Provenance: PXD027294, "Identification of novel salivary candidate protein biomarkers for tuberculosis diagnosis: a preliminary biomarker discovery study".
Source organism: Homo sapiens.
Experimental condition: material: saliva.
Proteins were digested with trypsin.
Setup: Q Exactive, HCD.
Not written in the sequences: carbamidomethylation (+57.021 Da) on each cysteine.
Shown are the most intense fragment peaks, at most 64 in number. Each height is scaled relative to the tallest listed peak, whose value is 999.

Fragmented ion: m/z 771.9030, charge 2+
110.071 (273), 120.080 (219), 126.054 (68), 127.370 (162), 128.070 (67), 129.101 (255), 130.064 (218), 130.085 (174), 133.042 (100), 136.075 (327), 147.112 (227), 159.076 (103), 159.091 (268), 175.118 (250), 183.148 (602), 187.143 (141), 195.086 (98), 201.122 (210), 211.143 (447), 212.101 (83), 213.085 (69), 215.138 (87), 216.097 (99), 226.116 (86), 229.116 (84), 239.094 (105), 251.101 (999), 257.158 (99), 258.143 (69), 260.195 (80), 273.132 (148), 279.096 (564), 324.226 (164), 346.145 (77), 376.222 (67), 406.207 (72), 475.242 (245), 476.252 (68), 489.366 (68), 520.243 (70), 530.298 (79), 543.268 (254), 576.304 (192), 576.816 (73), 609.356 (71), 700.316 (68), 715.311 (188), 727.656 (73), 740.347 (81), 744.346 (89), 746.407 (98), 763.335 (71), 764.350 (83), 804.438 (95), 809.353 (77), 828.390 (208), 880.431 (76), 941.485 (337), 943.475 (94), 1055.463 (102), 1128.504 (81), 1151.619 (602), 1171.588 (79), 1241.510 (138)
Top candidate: DYLPILLGDHMQK
Certainty: firm
Mods: none
Molecular formula: C70H111N17O20S
Mass error: +0.2 ppm
Backbone bonds with an ion: 8 of 12
Organism: Homo sapiens
Measured neutral mass: 1541.791 Da
Residues the ladder does not order: D1-Y2, P4-I5, G8-D9, M11-Q12
Peak identities: immonium H 110.071 | y1-H2O 129.101 | y1-NH3 130.085 | immonium Y 136.075 | y1 147.112 | a2 251.101 | y2-H2O 257.158 | y2-NH3 258.143 | b2 279.096 | internal LPI 324.226 | y3 406.207 | y4 543.268 | y10 2+ 576.304 | internal PILLGD 609.356 | y6 715.311 | y7 828.390 | y8 941.485 | y10 1151.619